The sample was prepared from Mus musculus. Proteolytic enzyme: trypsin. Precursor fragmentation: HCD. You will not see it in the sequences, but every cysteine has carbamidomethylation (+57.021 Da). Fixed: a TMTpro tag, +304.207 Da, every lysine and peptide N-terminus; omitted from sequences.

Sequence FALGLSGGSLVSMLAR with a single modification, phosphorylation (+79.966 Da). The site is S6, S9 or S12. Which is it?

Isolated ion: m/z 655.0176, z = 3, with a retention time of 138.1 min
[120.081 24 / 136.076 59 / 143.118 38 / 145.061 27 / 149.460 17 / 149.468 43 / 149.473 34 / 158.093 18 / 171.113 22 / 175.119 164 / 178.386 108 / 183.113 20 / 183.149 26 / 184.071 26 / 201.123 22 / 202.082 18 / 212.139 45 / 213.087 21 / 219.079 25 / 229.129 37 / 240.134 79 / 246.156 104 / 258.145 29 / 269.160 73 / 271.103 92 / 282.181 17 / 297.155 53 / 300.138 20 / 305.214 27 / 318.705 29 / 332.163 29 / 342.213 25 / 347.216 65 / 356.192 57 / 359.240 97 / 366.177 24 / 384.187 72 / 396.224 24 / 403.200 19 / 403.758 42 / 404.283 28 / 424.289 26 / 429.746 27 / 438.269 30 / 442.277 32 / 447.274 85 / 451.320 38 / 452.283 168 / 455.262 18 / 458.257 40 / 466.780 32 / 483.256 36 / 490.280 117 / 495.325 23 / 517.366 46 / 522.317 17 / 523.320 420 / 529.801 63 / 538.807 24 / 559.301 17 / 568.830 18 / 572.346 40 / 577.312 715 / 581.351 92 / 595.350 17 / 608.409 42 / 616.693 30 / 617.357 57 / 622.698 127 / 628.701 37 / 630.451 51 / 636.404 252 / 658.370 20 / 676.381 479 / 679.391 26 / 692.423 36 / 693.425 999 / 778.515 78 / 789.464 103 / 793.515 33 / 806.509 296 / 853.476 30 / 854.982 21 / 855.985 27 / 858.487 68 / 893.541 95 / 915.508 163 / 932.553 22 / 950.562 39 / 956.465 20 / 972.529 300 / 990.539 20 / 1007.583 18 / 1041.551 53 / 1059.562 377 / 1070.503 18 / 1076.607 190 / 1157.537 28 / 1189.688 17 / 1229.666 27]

What is seen for b6 at 893.541, b7 at 950.562 and y8 at 956.465 fits S9 and does not fit S6. S9 fits y5 at 577.312, y6 at 676.381 and y7 at 789.464; the alternative, S12, fails to. FALGLSGGS[+79.9663]LVSMLAR, with S9 as the site.

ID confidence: 99%
Peak annotations:
  120.08 imm(F)
  143.12 int LG-CO
  145.06 int SG
  158.09 y1-NH3
  171.11 int LG
  175.12 y1
  183.11 int LS-H2O
  184.07 int SGG-H2O
  201.12 int LS
  202.08 int SGG
  219.08 int SM
  229.13 y2-NH3
  240.13 int GLS-H2O
  246.16 y2
  258.15 int GLS
  305.21 cleaved tag
  332.16 int SML
  342.21 y3-NH3
  359.24 y3
  403.20 int SMLA
  424.29 a1
  429.75 y8-H3PO4++
  452.28 b1
  458.26 y9-H3PO4++
  490.28 y4
  495.33 a2
  523.32 b2
  559.30 y5-H2O
  577.31 y5
  608.41 a3
  636.40 b3
  658.37 y6-H2O
  676.38 y6
  693.43 b4
  778.52 a5
  789.46 y7
  806.51 b5
  858.49 y8-H3PO4
  893.54 b6
  915.51 y9-H3PO4
  932.55 b7-H2O
  950.56 b7
  956.47 y8
  972.53 y10-H3PO4
  1007.58 b8
  1059.56 y11-H3PO4
  1070.50 y10
  1076.61 b9-H3PO4
  1157.54 y11
  1189.69 b10-H3PO4
  1229.67 y13-H3PO4